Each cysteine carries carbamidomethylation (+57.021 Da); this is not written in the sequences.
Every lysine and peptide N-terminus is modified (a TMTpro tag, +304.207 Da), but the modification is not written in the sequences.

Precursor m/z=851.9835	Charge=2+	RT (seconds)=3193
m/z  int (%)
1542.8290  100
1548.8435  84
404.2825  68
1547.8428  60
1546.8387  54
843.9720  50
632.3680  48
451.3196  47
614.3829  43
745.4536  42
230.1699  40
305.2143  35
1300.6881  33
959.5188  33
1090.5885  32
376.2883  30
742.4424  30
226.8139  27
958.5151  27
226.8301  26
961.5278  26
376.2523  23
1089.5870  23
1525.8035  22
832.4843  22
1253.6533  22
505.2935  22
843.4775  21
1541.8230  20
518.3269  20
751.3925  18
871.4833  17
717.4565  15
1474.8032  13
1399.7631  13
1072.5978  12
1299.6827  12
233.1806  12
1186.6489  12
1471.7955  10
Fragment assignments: [(451.32, "y1 +K"), (614.38, "y2 +Y"), (742.44, "y3 +Q"), (871.48, "y4 +E"), (958.52, "y5 +S"), (1299.68, "y8 +NNL"), (404.28, "b1 +V"), (518.33, "b2 +N"), (632.37, "b3 +N"), (745.45, "b4 +L"), (832.48, "b5 +S"), (961.53, "b6 +E"), (1089.59, "b7 +Q"), (376.29, "a1"), (717.46, "a4"), (843.48, "precursor-NH3²⁺"), (305.21, "cleaved tag")]
Peptide: VNNLSEQYK
Probability correct: 0.99
PTMs: only the fixed ones
Bonds covered: 8 of 8
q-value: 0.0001
Measured neutral mass: 1701.952 Da

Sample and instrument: Proteins were digested with trypsin. Instrument for these spectra: Orbitrap Fusion Lumos.